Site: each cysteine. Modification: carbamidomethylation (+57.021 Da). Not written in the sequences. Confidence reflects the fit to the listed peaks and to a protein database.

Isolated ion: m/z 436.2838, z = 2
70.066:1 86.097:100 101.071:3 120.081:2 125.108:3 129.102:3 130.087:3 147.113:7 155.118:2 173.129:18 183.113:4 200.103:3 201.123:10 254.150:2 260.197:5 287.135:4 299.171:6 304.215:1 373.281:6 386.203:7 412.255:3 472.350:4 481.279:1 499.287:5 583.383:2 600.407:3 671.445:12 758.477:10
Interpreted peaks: 147.113 is y1; 260.197 is y2; 373.281 is y3; 472.350 is y4; 600.407 is y5; 671.445 is y6; 758.477 is y7; 201.123 is b2; 499.287 is b5; 129.102 is y1-H2O; 130.087 is y1-NH3; 583.383 is y5-NH3; 183.113 is b2-H2O; 254.150 is b3-H2O; 481.279 is b5-H2O; 173.129 is a2; 200.103 is AQ internal; 287.135 is SAQ internal; 299.171 is AQV internal; 386.203 is SAQV internal; 412.255 is AQVL internal; 86.097 is immonium L/I; 101.071 is immonium Q
Proposed peptide: LSAQVLLK (prob. 99%)
Modifications: none
Elemental formula: C40H74N10O11
Calculated monoisotopic mass: 870.5539 Da
Error: -0.9 ppm
Protein's organism: Synechocystis sp.
Measured neutral mass: 870.553 Da

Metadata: Sample from Synechocystis sp. PCC 6803 substr. GT-I. Sample details: strain: PCC 6803 substrain GT-I; material: cells; medium: BG-11; setting: turbidostat photobioreactor, artificial day-night light regime, 7% CO2. Cleavage enzyme: trypsin. The instrument in this experiment was Q Exactive HF; ions were fragmented by HCD.